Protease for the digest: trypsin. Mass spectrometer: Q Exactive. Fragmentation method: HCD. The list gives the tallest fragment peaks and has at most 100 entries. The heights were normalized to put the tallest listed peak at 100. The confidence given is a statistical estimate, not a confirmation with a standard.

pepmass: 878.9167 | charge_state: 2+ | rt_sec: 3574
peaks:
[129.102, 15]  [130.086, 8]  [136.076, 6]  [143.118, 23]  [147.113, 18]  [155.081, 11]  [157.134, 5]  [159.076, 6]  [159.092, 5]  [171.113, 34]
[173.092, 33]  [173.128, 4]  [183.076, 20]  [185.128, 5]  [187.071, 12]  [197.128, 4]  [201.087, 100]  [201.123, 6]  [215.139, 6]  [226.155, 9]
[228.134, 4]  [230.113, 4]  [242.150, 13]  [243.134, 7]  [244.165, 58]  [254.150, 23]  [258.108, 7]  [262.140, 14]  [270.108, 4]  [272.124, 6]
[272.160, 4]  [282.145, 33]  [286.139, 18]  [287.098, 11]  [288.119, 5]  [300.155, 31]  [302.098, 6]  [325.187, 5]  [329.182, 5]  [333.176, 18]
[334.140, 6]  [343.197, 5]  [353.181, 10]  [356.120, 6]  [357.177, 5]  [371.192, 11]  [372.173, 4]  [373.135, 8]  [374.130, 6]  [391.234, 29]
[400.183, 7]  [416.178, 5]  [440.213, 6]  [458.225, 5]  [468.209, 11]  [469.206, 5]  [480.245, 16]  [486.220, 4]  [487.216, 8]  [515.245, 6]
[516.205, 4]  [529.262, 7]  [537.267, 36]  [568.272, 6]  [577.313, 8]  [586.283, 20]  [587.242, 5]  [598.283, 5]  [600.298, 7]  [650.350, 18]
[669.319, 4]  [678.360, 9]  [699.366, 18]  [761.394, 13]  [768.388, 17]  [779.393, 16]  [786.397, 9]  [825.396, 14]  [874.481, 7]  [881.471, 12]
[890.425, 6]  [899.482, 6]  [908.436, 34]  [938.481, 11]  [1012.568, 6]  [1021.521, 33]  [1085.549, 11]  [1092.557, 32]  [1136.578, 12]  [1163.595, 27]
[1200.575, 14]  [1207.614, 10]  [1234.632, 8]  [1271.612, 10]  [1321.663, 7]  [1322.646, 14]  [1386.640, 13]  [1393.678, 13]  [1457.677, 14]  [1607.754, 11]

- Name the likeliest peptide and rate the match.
  1) EAVADADFIM(+15.99)TWFPK (99%)

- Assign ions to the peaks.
  * 129.102 = y1-H2O
* 130.086 = y1-NH3
* 147.113 = y1
* 159.092 = W immonium
* 173.092 = a2
* 183.076 = b2-H2O
* 201.087 = b2
* 226.155 = y2-H2O
* 242.150 = internal AVA
* 244.165 = y2
* 258.108 = internal ADA
* 272.160 = a3
* 282.145 = b3-H2O
* 286.139 = internal VAD
* 300.155 = b3
* 302.098 = internal DAD
* 334.140 = internal ADF
* 343.197 = a4
* 353.181 = b4-H2O
* 357.177 = internal AVAD
* 371.192 = b4
* 373.135 = internal ADAD
* 391.234 = y3
* 458.225 = a5
* 468.209 = b5-H2O
* 486.220 = b5
* 577.313 = y4
* 678.360 = y5
* 761.394 = y6-CH4SO
* 825.396 = y6
* 874.481 = y7-CH4SO
* 938.481 = y7
* 1085.549 = y8
* 1136.578 = y9-CH4SO
* 1200.575 = y9
* 1207.614 = y10-CH4SO
* 1271.612 = y10
* 1322.646 = y11-CH4SO
* 1386.640 = y11
* 1393.678 = y12-CH4SO
* 1457.677 = y12